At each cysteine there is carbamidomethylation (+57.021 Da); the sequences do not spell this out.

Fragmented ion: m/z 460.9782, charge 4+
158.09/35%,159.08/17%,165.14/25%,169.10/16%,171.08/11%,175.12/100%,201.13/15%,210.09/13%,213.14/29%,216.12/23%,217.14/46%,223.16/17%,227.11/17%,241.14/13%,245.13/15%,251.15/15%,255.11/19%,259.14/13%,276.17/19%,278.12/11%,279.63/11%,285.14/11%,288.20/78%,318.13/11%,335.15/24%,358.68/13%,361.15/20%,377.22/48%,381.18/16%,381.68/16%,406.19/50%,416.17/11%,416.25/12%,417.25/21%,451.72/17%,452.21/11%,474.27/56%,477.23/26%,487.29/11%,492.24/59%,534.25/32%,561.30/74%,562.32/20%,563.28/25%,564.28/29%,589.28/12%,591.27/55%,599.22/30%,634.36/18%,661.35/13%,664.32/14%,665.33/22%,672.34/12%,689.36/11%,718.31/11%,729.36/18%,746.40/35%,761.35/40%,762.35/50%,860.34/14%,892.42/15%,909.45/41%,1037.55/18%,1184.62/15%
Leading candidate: APFGM[+15.9949]HFKYGQSGEIR, 0.99
Formula: C83H121N23O23S | Precursor mass error: +6.0 ppm | Backbone bonds with an ion: 11 of 15 | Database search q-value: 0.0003 | Observed mass: 1839.884 Da | Order not shown by the fragments: A1-P2, F3-M5, Y9-G10
Marked peaks: y1 175.12, y2 288.20, y3 417.25, y4 474.27, y5 561.30, y6 689.36, y8 909.45, y9 1037.55, y10 1184.62, y11^2 661.35, b2 169.10, y1-17 158.09, y6-17 672.34, y7-17 729.36, y8-17 892.42

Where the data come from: The sample was prepared from Bombyx mori. Sample conditions: material: whole animal; time: egg, freshly laid (white); stage: egg. enzyme=trypsin. Acquisition details: instrument Orbitrap Exploris 480, fragmentation HCD.